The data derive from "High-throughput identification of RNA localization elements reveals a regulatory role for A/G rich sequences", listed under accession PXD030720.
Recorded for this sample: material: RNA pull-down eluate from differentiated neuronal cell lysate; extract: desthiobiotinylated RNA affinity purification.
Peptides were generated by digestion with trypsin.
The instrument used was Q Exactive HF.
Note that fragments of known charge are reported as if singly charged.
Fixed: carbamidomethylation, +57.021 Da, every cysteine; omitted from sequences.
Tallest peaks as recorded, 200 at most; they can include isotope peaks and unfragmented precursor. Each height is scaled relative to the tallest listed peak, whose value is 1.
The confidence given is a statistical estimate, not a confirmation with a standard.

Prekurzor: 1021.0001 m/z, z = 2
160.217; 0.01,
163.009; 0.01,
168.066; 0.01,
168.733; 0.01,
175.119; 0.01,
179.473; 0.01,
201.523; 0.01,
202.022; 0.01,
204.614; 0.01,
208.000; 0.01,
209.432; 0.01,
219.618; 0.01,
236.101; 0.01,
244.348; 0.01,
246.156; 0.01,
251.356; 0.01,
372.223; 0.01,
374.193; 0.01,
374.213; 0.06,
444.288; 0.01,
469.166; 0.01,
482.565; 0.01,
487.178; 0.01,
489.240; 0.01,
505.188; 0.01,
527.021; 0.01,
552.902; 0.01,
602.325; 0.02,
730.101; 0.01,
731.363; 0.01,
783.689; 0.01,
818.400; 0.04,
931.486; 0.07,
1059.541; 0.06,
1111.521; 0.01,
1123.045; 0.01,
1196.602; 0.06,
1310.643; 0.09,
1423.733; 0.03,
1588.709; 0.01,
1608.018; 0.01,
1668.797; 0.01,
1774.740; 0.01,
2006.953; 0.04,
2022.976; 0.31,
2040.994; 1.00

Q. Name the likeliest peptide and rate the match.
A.
1. ESSNSLLNHQLSEIDQAR (very strong, 99%)

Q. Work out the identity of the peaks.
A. {"175.119": "y1", "246.156": "y2", "374.213": "y3", "487.178": "b5-H2O", "489.240": "y4", "505.188": "b5", "602.325": "y5", "731.363": "b7", "818.400": "y7", "931.486": "y8", "1059.541": "y9", "1196.602": "y10", "1310.643": "b12", "1423.733": "y12", "2040.994": "p"}

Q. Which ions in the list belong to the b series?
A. b5, b7 and b12.

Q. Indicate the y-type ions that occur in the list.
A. y1, y2, y3, y4, y5, y7, y8, y9, y10 and y12.

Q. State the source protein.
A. HBS1-like protein (Hbs1l, Q69ZS7), residues 59 to 76.